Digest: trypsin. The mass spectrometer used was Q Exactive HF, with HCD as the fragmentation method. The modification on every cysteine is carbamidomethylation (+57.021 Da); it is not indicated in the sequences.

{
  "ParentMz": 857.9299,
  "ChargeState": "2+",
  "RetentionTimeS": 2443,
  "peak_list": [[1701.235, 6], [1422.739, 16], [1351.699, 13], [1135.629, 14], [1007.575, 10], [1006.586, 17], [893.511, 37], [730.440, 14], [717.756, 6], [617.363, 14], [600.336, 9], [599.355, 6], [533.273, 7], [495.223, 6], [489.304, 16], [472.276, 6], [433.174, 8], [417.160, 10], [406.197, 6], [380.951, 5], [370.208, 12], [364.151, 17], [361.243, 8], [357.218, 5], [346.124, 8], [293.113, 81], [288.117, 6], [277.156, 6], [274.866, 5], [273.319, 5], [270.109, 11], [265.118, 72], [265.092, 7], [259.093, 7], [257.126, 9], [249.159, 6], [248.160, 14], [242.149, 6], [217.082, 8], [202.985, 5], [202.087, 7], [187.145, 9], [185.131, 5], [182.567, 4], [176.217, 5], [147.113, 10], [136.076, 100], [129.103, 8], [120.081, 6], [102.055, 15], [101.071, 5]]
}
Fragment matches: y1+ 147.113, y2+ 248.160, y3+ 361.243, y4+ 489.304, y5+ 617.363, y6+ 730.440, y7+ 893.511, y8+ 1006.586, y9+ 1135.629, y11+ 1351.699, y12+ 1422.739, b2+ 293.113, b3+ 364.151, y1-H2O+ 129.103, y4-NH3+ 472.276, y5-H2O+ 599.355, y5-NH3+ 600.336, b4-H2O+ 433.174, a2+ 265.118, SE internal 217.082, IQ internal 242.149, IY-CO internal 249.159, QQ internal 257.126, EE internal 259.093, EAS-H2O internal 270.109, IY internal 277.156, EAS internal 288.117, SEE internal 346.124, IQQ internal 370.208, EIY internal 406.197, EASE internal 417.160, YIQQ internal 533.273, Q immonium 101.071, E immonium 102.055, Y immonium 136.076
Candidates: {"YEASEEIYIQQITK": "confident"}
Calculated mass: 1713.8461 Da
Mass error: -0.5 ppm
Bonds covered: 11 of 13
Order not fixed by the main ion series: Y1-E2, S4-E5